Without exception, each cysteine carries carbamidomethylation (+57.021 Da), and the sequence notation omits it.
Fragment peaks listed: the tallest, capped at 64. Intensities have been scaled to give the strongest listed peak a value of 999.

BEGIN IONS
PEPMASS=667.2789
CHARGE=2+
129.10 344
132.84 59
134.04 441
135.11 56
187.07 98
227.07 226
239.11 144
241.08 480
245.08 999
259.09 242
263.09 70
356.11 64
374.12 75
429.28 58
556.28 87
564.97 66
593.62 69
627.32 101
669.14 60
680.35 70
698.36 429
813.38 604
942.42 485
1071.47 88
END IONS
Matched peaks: y1+ (134.04), internal AD (187.07), internal EE-H2O (241.08), y2-H2O+ (245.08), internal EE (259.09), y2+ (263.09), y3-H2O+ (374.12), b7+ (556.28), b8+ (627.32), b9-H2O+ (680.35), b9+ (698.36), b10+ (813.38), b11+ (942.42), b12+ (1071.47)
Putative peptide: KGQGGGAAADEEED, 99%
Modifications: none
Molecular formula: C51H80N16O26
Theoretical neutral mass: 1332.5430 Da
Error: +0.2 ppm
Backbone bonds with an ion: 7 of 13
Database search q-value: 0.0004
Observed mass: 1332.543 Da

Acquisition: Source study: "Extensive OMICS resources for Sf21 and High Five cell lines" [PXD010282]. Species in the dataset: Spodoptera frugiperda and Trichoplusia ni. Sample conditions: strain: Sf21; material: cells; extract: tryptic peptides, high pH reversed-phase prefractionated; method: MaxQuant Andromeda peak list, HCD FTMS. The protein sample was treated with trypsin for digestion. The software merged each recognised isotope cluster into one peak at charge 1.